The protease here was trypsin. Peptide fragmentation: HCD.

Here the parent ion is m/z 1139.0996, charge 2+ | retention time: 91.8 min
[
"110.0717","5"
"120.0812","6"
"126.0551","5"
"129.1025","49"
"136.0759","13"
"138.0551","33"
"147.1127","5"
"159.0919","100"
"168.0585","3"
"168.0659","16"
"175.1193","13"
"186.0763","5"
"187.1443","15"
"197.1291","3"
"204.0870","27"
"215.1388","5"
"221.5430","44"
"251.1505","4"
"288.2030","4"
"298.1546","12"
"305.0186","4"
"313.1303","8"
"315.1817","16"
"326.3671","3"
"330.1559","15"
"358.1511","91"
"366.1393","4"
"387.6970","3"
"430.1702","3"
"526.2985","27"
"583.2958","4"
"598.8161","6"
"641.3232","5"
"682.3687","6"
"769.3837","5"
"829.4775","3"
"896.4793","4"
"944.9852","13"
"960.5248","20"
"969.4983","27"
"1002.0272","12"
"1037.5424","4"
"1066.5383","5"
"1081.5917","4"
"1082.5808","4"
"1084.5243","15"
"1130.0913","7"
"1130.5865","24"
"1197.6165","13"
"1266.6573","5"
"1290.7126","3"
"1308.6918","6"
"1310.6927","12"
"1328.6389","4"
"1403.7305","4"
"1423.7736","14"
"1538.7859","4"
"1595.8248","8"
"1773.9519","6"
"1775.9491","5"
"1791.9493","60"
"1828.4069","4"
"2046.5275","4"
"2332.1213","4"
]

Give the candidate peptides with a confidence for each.
NGWKPVGDLLIDSLQDHIEK
Conf.: very strong

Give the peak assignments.
110.0717  H immonium
129.1025  y1-H2O
147.1127  y1
159.0919  W immonium
197.1291  int(PV)
251.1505  int(HI)
315.1817  int(WK)
330.1559  a3
358.1511  b3
526.2985  y4
583.2958  b5
641.3232  y5
682.3687  b6
769.3837  y6
896.4793  y16++
944.9852  b17++
960.5248  y17++
969.4983  y8
1084.5243  y9
1130.0913  precursor-H2O++
1130.5865  precursor-NH3++
1197.6165  y10
1308.6918  b12
1310.6927  y11
1423.7736  y12
1595.8248  y14
1773.9519  y16-H2O
1791.9493  y16